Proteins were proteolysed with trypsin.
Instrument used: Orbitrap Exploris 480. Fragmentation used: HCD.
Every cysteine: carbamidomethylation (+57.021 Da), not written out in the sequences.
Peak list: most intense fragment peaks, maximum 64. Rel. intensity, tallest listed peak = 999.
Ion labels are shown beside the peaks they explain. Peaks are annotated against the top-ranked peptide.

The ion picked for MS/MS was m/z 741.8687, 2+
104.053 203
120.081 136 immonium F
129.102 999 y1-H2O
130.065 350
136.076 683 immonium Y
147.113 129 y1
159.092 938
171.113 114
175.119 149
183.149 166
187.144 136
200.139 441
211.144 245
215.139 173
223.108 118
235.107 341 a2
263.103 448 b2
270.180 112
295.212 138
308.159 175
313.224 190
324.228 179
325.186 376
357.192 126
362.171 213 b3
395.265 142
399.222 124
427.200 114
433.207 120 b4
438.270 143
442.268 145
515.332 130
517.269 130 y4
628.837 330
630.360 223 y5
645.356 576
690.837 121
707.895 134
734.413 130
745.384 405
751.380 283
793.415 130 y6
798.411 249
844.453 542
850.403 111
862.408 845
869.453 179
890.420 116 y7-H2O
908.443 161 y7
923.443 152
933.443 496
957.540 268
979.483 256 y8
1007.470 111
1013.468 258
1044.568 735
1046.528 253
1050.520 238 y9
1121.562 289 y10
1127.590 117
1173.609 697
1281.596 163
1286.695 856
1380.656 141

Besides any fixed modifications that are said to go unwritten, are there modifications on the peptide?
Modifications to report: none.

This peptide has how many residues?
Residue count: 13.

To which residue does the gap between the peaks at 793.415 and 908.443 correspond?
The interval measures 115.028 and matches aspartate (D), residue mass 115.027.

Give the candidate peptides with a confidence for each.
* DFVAAADYLNQQK | 0.99
Another precursor seems to contribute: NPIPPTMWSYNDAVVDDKYDPDASKK [z=4] - b3 (325.186); y6 (645.356); b7 (751.380); y8 (923.443); y11 (1281.596); y12 (1380.656)